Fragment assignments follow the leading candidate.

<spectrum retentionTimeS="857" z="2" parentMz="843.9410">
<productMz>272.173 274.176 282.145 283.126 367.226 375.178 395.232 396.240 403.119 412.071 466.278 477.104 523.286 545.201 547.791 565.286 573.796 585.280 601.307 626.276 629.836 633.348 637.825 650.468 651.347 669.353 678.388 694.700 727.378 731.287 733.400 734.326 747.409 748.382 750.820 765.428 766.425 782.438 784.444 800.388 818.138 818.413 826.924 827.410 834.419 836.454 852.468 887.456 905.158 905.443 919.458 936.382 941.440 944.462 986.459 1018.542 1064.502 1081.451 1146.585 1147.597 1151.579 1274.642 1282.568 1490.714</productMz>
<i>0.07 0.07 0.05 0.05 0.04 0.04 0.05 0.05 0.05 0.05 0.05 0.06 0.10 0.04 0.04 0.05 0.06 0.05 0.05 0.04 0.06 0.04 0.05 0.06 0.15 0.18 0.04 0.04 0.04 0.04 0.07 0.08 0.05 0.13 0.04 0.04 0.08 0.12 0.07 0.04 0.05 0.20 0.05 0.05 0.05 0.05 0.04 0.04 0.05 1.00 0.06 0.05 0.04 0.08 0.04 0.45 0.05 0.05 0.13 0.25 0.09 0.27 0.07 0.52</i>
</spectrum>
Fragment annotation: 272.173 (y2) | 818.413 (y7) | 905.443 (y8) | 1146.585 (y10) | 573.796 (y10^2) | 1274.642 (y11) | 637.825 (y11^2) | 669.353 (b5) | 782.438 (b6) | 565.286 (y10-NH3^2) | 282.145 (b2-H2O) | 395.232 (b3-H2O) | 523.286 (b4-H2O) | 651.347 (b5-H2O)
Candidate: E(+57.02)LLQQISAFDNVPR (0.20); alternatively (+57.02)-ELLQQISAFDNVPR (0.15)

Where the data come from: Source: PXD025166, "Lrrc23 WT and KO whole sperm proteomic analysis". Source organism: Mus musculus. Sample conditions: material: sperm; genotype: wild type; extract: urea lysate, trypsin digest. Enzyme used for proteolysis: trypsin. Mass spectrometer used: timsTOF Pro.